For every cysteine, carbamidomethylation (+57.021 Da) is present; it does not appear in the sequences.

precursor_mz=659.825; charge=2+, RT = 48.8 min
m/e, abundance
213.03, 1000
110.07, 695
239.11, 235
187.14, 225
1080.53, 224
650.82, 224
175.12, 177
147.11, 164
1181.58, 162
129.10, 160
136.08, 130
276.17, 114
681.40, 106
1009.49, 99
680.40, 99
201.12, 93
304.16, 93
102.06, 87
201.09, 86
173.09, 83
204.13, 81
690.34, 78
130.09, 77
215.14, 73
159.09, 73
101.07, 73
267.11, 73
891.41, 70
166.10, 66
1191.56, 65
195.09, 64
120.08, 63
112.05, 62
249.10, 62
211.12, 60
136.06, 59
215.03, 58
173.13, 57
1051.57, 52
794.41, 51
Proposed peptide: HTASQFLEETR
Estimated confidence: 0.99
Lower-ranked matches: -
Modified residues: none
Molecular formula: C56H87N17O20
Theoretical neutral mass: 1317.6313 Da
Cleavages seen: 6 of 10
From protein: PERMeable eggshell (perm-5, Q18867)
Location: 40-50
Measured neutral mass: 1317.635 Da
Annotation: immonium Q 101.07, immonium E 102.06, immonium H 110.07, immonium F 120.08, y1 175.12, a2 211.12, b2 239.11, y2 276.17, precursor-18^2 650.82, y6 794.41, y8 1009.49, y9 1080.53, y10 1181.58

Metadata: Species listed for the study: Caenorhabditis elegans and Homo sapiens. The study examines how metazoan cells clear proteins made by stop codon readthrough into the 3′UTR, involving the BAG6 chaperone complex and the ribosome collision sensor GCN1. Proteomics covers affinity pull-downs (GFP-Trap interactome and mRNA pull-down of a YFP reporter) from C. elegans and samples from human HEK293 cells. The protein sample was treated with trypsin for digestion. Fragmentation by HCD; spectra measured on Q Exactive HF.